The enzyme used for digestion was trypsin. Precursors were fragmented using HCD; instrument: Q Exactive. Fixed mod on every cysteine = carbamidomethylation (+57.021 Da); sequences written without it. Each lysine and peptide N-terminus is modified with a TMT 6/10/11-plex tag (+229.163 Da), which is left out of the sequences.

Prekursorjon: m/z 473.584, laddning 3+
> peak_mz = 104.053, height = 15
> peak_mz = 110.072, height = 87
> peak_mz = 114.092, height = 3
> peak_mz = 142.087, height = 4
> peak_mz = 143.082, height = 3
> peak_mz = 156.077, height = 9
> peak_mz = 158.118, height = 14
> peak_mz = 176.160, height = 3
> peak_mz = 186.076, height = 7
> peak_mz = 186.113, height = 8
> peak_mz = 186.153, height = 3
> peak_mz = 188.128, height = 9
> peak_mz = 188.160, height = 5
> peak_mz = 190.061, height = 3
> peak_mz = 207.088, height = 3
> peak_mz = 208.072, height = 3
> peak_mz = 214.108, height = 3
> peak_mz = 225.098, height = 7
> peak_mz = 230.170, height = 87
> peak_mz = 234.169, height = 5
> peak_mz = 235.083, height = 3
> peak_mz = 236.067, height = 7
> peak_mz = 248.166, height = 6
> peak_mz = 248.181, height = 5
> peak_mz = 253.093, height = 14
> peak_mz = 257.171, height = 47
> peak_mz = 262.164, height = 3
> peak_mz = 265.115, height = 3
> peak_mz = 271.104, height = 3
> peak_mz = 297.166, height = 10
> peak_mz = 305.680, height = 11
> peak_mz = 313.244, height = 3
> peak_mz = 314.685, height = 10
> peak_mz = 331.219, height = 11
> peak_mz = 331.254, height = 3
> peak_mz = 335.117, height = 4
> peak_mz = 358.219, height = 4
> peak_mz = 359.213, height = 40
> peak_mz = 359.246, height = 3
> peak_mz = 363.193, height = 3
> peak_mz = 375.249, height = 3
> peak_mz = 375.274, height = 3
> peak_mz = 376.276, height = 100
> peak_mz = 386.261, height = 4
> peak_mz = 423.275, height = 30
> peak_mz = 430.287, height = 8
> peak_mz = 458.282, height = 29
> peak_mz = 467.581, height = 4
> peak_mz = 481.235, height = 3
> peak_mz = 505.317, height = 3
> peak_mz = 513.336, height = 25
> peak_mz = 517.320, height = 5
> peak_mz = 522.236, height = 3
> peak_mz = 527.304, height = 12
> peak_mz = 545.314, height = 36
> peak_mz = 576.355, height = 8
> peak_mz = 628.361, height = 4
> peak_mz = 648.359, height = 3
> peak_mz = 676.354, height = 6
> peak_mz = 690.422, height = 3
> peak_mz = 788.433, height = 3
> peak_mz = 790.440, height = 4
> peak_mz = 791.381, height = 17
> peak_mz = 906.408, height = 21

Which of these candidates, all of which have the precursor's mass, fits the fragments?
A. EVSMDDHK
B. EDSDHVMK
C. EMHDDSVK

Answer: A

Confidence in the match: 0.98
Assignments: {"104.05": "M immonium", "110.07": "H immonium", "225.10": "internal DH-CO", "230.17": "whole tag", "253.09": "internal DH", "257.17": "y2 2+", "305.68": "y3-H2O 2+", "314.69": "y3 2+", "331.22": "a1", "359.21": "b1", "359.25": "y1-NH3", "363.19": "y4-H2O 2+", "376.28": "y1", "430.29": "a2", "458.28": "b2", "467.58": "parent-H2O 3+", "481.24": "y6 2+", "513.34": "y2", "517.32": "a3", "522.24": "b7 2+", "527.30": "b3-H2O", "545.31": "b3", "628.36": "y3", "648.36": "a4", "676.35": "b4", "791.38": "b5", "906.41": "b6"}